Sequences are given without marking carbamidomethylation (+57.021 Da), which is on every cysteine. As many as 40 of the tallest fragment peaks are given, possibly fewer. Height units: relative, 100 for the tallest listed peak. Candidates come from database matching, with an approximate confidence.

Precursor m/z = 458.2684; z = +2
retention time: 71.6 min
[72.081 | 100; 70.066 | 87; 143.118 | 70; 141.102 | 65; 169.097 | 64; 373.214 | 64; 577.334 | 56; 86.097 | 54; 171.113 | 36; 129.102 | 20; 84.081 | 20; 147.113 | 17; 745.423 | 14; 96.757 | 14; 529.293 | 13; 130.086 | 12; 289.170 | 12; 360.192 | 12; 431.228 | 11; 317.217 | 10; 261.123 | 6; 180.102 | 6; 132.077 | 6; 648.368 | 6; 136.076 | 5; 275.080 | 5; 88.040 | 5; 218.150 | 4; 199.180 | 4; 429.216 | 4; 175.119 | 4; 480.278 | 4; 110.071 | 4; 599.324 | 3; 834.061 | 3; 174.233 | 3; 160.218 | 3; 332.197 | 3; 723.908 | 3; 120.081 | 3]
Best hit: VAPAPYVAK
Match confidence: almost certain
Not ruled out: nothing close
Formula: C44H70N10O11
Calculated mass: 914.5226 Da
Precursor mass error: -0.3 ppm
Matched intensity: 84%
Bond coverage: 7 of 8
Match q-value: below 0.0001
Observed mass: 914.522 Da
Order taken from the database: V1-A2
Assignments:
[72.081 | 100 = immonium V; 70.066 | 87 = immonium P; 143.118 | 70 = a2; 141.102 | 65 = int AP-CO; 169.097 | 64 = int AP; 373.214 | 64 = y7(2+); 577.334 | 56 = y5; 86.097 | 54 = ?; 171.113 | 36 = b2; 129.102 | 20 = y1-H2O; 84.081 | 20 = immonium K-NH3; 147.113 | 17 = y1; 745.423 | 14 = y7; 96.757 | 14 = ?; 529.293 | 13 = ?; 130.086 | 12 = y1-NH3; 289.170 | 12 = y5(2+); 360.192 | 12 = int PYV; 431.228 | 11 = int APYV; 317.217 | 10 = y3; 261.123 | 6 = int PY; 180.102 | 6 = ?; 132.077 | 6 = ?; 648.368 | 6 = y6; 136.076 | 5 = immonium Y; 275.080 | 5 = ?; 88.040 | 5 = ?; 218.150 | 4 = y2; 199.180 | 4 = ?; 429.216 | 4 = int PAPY; 175.119 | 4 = ?; 480.278 | 4 = y4; 110.071 | 4 = ?; 599.324 | 3 = b6; 834.061 | 3 = ?; 174.233 | 3 = ?; 160.218 | 3 = ?; 332.197 | 3 = ?; 723.908 | 3 = ?; 120.081 | 3 = ?]

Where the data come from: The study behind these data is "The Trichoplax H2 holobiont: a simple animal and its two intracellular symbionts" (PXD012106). Organism of origin: Trichoplax sp. H2. Experimental condition: material: whole animals. Digestion was done with trypsin. Measured on Q Exactive (HCD).